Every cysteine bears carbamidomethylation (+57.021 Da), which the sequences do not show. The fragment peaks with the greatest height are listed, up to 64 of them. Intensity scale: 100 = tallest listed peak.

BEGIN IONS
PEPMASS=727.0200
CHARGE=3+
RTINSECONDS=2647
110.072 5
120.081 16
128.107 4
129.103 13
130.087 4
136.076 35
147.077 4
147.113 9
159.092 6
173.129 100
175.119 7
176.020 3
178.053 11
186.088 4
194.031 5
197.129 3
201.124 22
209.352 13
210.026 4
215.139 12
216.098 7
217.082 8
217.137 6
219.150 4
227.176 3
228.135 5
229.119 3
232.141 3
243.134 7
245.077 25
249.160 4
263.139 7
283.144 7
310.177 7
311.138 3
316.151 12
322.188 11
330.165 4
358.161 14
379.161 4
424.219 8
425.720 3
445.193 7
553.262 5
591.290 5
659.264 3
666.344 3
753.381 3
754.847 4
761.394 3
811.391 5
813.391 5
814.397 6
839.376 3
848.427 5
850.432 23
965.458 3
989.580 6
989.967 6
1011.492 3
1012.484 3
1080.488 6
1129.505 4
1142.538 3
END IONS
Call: SLDEILNADKDDPSLENYK - very high
PTMs: none
Elemental formula: C93H147N23O37
Calculated monoisotopic mass: 2178.0328 Da
Precursor mass error: +2.5 ppm
Explained intensity: 67%
Bonds covered: 14 of 18
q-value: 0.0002
Explained peaks: 173.129 (a2); 136.076 (imm. Y); 245.077 (internal-DE); 850.432 (y7); 201.124 (b2); 358.161 (internal-LDE); 129.103 (y1-H2O); 215.139 (internal-EI-CO); 316.151 (b3); 147.113 (y1); 424.219 (y3); 217.082 (internal-DE-CO); 445.193 (b4); 310.177 (y2); 243.134 (internal-EI); 989.967 (y17^2); 1080.488 (y9); 228.135 (internal-LN); 811.391 (y14^2); 553.262 (y4); 754.847 (y13^2); 130.087 (y1-NH3); 147.077 (y2-NH3^2); 330.165 (internal-SLE); 186.088 (internal-NA); 965.458 (y8); 229.119 (internal-LD); 666.344 (y5); 425.720 (y7^2); 753.381 (y6); 227.176 (internal-IL)

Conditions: This one is from Macrostomum lignano. Recorded for this sample: strain: DV1; material: tail tissue; extract: deglycosylated. Protease used: trypsin. Peptides were fragmented with HCD and the spectra were recorded on Q Exactive.